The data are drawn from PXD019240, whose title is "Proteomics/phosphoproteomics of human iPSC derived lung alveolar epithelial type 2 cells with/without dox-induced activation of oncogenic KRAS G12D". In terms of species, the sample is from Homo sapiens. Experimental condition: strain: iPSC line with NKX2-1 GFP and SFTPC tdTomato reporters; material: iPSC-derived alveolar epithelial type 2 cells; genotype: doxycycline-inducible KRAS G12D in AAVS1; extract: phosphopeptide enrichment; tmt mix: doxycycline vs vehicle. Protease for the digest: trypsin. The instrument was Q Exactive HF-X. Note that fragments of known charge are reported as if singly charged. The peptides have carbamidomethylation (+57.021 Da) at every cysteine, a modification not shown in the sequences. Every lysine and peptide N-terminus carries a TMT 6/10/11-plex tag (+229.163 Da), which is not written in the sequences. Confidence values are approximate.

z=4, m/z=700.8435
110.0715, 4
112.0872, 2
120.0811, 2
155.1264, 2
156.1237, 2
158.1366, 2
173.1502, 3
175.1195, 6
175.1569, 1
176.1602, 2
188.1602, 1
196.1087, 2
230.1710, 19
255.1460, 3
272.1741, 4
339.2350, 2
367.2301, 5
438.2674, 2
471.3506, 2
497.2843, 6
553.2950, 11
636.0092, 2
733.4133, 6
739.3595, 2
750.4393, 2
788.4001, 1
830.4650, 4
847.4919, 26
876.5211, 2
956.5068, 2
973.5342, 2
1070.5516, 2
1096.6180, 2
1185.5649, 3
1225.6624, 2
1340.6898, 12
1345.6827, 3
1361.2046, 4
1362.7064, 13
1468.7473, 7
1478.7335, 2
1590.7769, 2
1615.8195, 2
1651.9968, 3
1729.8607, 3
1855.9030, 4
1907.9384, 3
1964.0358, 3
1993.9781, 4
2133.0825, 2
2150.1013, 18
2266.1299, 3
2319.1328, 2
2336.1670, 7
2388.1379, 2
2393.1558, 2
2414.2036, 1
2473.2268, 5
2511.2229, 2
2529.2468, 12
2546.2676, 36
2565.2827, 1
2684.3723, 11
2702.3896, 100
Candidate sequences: {"HADGEKEDQFNGS(ph)PPRPQPR": "99%"}
Modifications: phosphorylation on S13
Explained intensity: 45%
Backbone bonds with an ion: 15 of 19
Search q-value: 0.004
Source protein: Protein virilizer homolog (VIRMA, Q69YN4)
Protein positions: 161-180
Observed mass: 2799.345 Da
Order not fixed by the main ion series: G4-E5, G12-S13, P15-R16, P17-Q18
Peak identities: 110.0715 Imm-H, 112.0872 Imm-R-NH3, 120.0811 Imm-F, 175.1195 y1, 230.1710 tag ion, 255.1460 y2-NH3, 272.1741 y2, 339.2350 a1, 367.2301 b1, 438.2674 b2, 497.2843 y4, 553.2950 b3, 733.4133 y6-NH3, 739.3595 b5, 750.4393 y6, 830.4650 y7-NH3, 847.4919 y7, 973.5342 y9-H3PO4, 1096.6180 b6, 1185.5649 y10, 1225.6624 b7, 1340.6898 b8, 1362.7064 y12-H3PO4, 1468.7473 b9, 1615.8195 b10, 1729.8607 b11, 1855.9030 b13-H3PO4, 1964.0358 y15-H3PO4, 2150.1013 y17-H3PO4, 2336.1670 y19-H3PO4